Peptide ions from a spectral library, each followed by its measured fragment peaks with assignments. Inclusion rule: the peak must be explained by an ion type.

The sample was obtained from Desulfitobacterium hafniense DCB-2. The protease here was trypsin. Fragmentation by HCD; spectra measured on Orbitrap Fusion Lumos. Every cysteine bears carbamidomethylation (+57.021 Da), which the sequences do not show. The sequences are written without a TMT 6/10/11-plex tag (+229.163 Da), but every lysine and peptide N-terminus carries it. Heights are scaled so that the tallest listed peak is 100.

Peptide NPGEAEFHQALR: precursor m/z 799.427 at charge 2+
110.072/27 [imm(H)]
175.120/25 [y1]
230.172/67 [intact tag]
266.127/13 [HQ internal]
284.126/10 [PGE internal]
285.137/9 [FH internal]
316.221/34 [a1]
344.217/58 [b1]
355.164/8 [PGEA internal]
413.197/8 [FHQ internal]
484.208/11 [PGEAE internal]
487.303/11 [y4]
556.278/9 [b8^2]
620.308/12 [b9^2]
624.363/13 [y5]
627.336/17 [b4]
698.374/15 [b5]
771.432/25 [y6]
790.911/10 [precursor-NH3^2]
827.417/41 [b6]
900.476/8 [y7]
946.492/9 [a7]
971.513/25 [y8]
974.487/38 [b7]
1100.557/10 [y9]
1157.578/17 [y10]
1237.605/12 [y11-NH3]
1254.632/100 [y11]
Certainty: firm